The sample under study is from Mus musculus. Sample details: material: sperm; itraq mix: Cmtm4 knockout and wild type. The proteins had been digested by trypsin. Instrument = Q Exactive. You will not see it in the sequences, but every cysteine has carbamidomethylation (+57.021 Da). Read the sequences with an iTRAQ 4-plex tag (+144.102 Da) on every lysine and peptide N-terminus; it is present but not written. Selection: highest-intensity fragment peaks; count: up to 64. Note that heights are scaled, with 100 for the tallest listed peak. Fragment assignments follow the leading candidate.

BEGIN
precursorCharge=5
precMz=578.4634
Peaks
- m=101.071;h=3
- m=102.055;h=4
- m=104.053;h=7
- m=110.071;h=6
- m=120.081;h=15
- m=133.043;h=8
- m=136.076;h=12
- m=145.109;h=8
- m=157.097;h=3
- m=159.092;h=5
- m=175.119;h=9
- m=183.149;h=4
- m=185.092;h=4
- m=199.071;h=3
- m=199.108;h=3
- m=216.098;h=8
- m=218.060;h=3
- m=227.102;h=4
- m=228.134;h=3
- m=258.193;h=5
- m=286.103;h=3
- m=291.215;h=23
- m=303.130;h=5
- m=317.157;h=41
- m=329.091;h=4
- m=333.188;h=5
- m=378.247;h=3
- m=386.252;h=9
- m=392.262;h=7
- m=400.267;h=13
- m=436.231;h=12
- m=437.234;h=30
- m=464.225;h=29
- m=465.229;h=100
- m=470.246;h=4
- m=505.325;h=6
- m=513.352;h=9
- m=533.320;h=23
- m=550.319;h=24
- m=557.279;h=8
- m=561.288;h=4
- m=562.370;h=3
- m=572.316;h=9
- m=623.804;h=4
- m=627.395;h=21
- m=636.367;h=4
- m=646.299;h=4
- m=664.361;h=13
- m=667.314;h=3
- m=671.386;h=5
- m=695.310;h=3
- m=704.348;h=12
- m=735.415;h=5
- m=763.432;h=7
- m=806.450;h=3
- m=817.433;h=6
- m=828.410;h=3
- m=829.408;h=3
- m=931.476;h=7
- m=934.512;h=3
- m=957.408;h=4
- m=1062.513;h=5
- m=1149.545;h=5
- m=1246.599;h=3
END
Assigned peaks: 101.07 imm(Q); 102.06 imm(E); 104.05 imm(M); 110.07 imm(H); 120.08 imm(F); 133.04 imm(C(cam)); 145.11 intact tag; 175.12 y(1); 258.19 b(1); 333.19 y(3); 386.25 b(2); 470.25 y(4); 505.33 a(3); 533.32 b(3); 557.28 y(5); 623.80 y(11)^2; 636.37 a(4); 664.36 b(4); 695.31 y(12)-17^2; 704.35 y(6); 763.43 b(5); 817.43 y(7); 931.48 y(8); 1062.51 y(9); 1149.55 y(10); 1246.60 y(11)
Candidates:
#1 LQFMVQGCENMCPSMNLFSHGTR - 0.99
Molecular formula: C118[13C]3H190N35[15N]O36S5; Precursor error: -0.4 ppm; Cleavages seen: 15 of 22; Precursor neutral mass: 2887.281 Da; Residues the ladder does not order: Q6-C12, G21-T22